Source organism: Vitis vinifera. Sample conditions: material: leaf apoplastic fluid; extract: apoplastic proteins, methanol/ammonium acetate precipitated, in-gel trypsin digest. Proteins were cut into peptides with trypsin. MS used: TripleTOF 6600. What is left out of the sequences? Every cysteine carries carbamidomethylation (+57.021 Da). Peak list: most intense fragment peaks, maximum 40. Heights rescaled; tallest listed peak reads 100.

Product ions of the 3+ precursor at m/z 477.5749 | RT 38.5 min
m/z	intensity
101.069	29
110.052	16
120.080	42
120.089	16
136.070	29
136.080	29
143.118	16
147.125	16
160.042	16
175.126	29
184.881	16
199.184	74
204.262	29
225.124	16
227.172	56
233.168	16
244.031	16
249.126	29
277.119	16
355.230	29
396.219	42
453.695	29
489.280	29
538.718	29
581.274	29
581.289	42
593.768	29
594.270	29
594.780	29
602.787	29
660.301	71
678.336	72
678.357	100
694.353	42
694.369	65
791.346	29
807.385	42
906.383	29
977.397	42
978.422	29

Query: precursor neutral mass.
A neutral mass of 1429.703 Da follows from (m/z − 1.00728) × 3.

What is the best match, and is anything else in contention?
ILQVADMHFGDGK, probability 99%

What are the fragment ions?
- 101.069: immonium Q
- 120.080: immonium F
- 199.184: a2+
- 227.172: b2+
- 355.230: b3+
- 453.695: y8++
- 593.768: y11-H2O++
- 594.270: y11-NH3++
- 594.780: y11-NH3++ 13C
- 602.787: y11++
- 660.301: y6+
- 791.346: y7+
- 906.383: y8+
- 977.397: y9+

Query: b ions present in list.
b2 and b3.

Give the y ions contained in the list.
y6, y7, y8, y9 and y11.

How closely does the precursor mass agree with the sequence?
Taking 477.5747 as the calculated m/z, the error equals +0.3 ppm.

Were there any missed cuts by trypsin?
Zero missed sites.